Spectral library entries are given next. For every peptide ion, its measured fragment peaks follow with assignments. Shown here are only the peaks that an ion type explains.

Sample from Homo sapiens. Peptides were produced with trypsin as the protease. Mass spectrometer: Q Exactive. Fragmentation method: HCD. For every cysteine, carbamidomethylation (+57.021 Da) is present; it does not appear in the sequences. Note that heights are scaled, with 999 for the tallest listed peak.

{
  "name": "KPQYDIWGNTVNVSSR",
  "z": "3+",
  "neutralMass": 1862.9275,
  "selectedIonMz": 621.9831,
  "x": [136.0754, 158.0922, 159.0914, 175.1190, 226.1547, 262.1494, 313.1870, 332.1561, 336.2015, 349.1828, 354.2140, 448.2519, 517.2775, 545.2681, 562.2937, 593.2897, 602.2886, 614.3001, 617.2923, 632.2962, 661.3641, 745.3853, 762.4122, 859.4282, 876.4521, 915.4626, 916.4407, 931.4602, 932.4764, 933.4717, 960.4888, 988.4871, 1102.5308, 1119.5500, 1185.5729],
  "int": [143, 41, 646, 166, 87, 40, 40, 93, 43, 231, 67, 221, 42, 112, 999, 74, 56, 69, 85, 144, 365, 472, 138, 116, 111, 78, 155, 141, 62, 158, 41, 127, 139, 42, 66],
  "annotation": ["imm(Y)", "y(1)-NH3", "imm(W)", "y(1)", "b(2)", "y(2)", "internal-VNV", "y(3)-NH3", "b(3)-H2O", "y(3)", "b(3)", "y(4)", "b(4)", "y(5)-NH3", "y(5)", "b(10)-H2O++", "b(10)++", "b(5)-H2O", "internal-PQYDI", "b(5)", "y(6)", "b(6)", "y(7)", "y(8)-NH3", "y(8)", "y(9)-H2O", "y(9)-NH3", "b(7)", "precursor++", "y(9)", "a(8)", "b(8)", "b(9)", "y(10)", "b(10)-H2O"]
}
Match confidence: 0.99